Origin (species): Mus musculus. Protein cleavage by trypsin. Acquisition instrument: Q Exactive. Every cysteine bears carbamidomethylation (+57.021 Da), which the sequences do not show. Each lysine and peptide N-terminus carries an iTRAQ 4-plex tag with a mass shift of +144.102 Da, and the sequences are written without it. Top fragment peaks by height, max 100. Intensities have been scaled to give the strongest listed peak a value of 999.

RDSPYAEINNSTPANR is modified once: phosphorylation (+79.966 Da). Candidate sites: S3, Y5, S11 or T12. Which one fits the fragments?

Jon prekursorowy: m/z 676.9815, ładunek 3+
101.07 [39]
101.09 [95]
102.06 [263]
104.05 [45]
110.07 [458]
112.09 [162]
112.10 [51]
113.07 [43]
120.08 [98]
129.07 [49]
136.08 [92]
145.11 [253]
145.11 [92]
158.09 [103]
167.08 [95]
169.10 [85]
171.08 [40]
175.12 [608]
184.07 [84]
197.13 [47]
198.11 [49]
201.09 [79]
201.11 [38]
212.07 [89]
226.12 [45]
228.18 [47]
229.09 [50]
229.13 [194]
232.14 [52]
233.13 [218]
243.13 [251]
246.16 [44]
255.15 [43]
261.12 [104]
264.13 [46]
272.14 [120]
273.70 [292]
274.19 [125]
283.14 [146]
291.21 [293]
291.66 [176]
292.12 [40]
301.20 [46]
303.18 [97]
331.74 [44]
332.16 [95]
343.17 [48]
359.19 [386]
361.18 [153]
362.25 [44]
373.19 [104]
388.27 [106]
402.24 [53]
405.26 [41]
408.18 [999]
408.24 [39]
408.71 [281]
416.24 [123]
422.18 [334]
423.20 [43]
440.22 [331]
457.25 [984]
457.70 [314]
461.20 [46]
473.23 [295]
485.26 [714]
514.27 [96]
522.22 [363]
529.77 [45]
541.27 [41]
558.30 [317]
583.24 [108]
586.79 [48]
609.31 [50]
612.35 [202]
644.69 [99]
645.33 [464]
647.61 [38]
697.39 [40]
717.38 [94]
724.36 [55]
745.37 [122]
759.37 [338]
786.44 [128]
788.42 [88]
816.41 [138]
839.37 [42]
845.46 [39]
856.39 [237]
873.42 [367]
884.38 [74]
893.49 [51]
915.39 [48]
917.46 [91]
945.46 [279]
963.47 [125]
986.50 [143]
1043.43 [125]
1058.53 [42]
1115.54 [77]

The modified residue is S3: RDS(+79.97)PYAEINNSTPANR. Putting the modification on S3 matches b3++ at 292.12 and b3 at 583.24; putting it on Y5 does not. Checked against b7++ at 522.22, y6 at 645.33 and y8 at 873.42: S3 fits, no fit for S11. Modification at S3 explains b7++ at 522.22, y6 at 645.33 and y8 at 873.42; modification at T12 does not.

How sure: 99%
Identified fragments: 175.12: y1, 457.25: y4, 229.13: y4++, 558.30: y5, 645.33: y6, 759.37: y7, 873.42: y8, 986.50: y9, 1115.54: y10, 416.24: b2, 583.24: b3, 292.12: b3++, 422.18: b5++, 457.70: b6++, 1043.43: b7, 522.22: b7++, 158.09: y1-NH3, 272.14: y2-NH3, 343.17: y3-NH3, 440.22: y4-NH3, 541.27: y5-NH3, 856.39: y8-NH3, 485.26: b3-H3PO4, 243.13: b3-H3PO4++, 291.66: b4-H3PO4++, 745.37: b5-H3PO4, 373.19: b5-H3PO4++, 816.41: b6-H3PO4, 408.71: b6-H3PO4++, 945.46: b7-H3PO4, 473.23: b7-H3PO4++, 1058.53: b8-H3PO4, 529.77: b8-H3PO4++, 586.79: b9-H3PO4++, 169.10: int. PA, 201.09: int. AE, 229.09: int. NN, 233.13: int. PY-CO, 261.12: int. PY, 283.14: int. PAN, 332.16: int. PYA, 461.20: int. PYAE, 102.06: imm. E, 112.09: imm. R-NH3, 136.08: imm. Y, 145.11: whole tag